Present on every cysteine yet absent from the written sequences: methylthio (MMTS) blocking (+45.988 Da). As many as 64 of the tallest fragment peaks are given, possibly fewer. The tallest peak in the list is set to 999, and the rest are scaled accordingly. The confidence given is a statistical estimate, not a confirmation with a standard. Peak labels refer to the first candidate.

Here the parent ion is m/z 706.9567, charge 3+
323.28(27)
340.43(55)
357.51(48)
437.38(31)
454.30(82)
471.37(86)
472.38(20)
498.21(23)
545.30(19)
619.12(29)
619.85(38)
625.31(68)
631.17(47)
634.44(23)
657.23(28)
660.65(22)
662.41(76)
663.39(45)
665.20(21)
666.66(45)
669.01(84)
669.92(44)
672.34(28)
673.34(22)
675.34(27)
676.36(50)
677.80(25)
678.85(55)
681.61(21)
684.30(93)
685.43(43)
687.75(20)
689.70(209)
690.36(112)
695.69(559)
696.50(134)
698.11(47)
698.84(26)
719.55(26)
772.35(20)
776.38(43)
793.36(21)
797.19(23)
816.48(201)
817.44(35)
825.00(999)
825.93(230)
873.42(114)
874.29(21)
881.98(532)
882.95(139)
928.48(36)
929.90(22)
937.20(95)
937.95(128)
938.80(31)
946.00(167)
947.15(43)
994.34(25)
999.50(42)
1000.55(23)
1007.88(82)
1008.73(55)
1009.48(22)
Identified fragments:
454.30	y4
793.36	y7
719.55	y13++
825.00	y15++
946.00	y17++
471.37	b4
937.20	y17-H2O++
881.98	y16++ or b16++
472.38	b4 iso1
Proposed peptide: NNQNPNNSNQNSDSHPHSN
Estimated confidence: 99%
Other candidates: none
Matched intensity: 36%; Neutral mass: 2117.848 Da

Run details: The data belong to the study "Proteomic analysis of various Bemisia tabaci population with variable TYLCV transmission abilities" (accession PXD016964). The sample material stems from Bemisia tabaci. The sample: material: whole adult insects; medium: cotton seedlings. Protein digestion was performed with trypsin. Source instrument: LTQ Orbitrap Velos. Fragment tolerance: 0.5 m/z.